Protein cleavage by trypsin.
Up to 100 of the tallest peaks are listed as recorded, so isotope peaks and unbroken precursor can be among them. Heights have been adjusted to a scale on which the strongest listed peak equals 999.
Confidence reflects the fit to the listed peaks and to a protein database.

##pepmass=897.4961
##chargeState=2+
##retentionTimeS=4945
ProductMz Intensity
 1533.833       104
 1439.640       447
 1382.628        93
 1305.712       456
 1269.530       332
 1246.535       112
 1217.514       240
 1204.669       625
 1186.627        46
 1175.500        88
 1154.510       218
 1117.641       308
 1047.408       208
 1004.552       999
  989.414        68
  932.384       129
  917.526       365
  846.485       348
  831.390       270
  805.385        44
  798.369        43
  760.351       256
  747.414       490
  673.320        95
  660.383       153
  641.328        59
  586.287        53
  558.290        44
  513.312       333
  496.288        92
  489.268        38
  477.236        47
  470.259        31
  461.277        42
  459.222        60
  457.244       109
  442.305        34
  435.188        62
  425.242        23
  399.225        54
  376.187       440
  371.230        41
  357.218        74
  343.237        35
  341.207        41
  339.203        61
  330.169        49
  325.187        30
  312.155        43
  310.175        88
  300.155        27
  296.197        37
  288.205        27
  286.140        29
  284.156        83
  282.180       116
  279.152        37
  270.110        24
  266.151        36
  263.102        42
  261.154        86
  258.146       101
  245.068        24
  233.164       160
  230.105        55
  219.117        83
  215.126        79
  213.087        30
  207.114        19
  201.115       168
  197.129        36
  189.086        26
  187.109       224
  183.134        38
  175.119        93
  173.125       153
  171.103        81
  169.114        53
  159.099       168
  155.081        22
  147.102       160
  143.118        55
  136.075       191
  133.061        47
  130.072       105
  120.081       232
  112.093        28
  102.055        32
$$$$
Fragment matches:
- 175.12: y1 +R
- 288.21: y2 +L
- 513.31: y4 +PQ
- 660.38: y5 +F
- 747.41: y6 +S
- 846.49: y7 +V
- 917.53: y8 +A
- 1004.55: y9 +S
- 1117.64: y10 +L
- 1204.67: y11 +S
- 1305.71: y12 +T
- 1533.83: y14 +DL
- 376.19: b3 +LFD
- 489.27: b4 +L
- 496.29: y4-NH3
- 233.16: a2
- 461.28: a4
- 187.11: internal-VS
- 189.09: internal-TS
- 258.15: internal-SAV
- 263.10: internal-FD
- 312.16: internal-DLT-H2O
- 330.17: internal-DLT
- 339.20: internal-PQL
- 371.23: internal-LSAV
- 477.24: internal-FDLT
- 120.08: F immonium
Peptide call: LFDLTSLSAVSFPQLR - 99%
Modified residues: none | Theoretical neutral mass: 1792.9723 Da | Bonds covered: 13 of 15 | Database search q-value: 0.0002 | Observed mass: 1792.978 Da | Order taken from the database: L1-F2, P13-Q14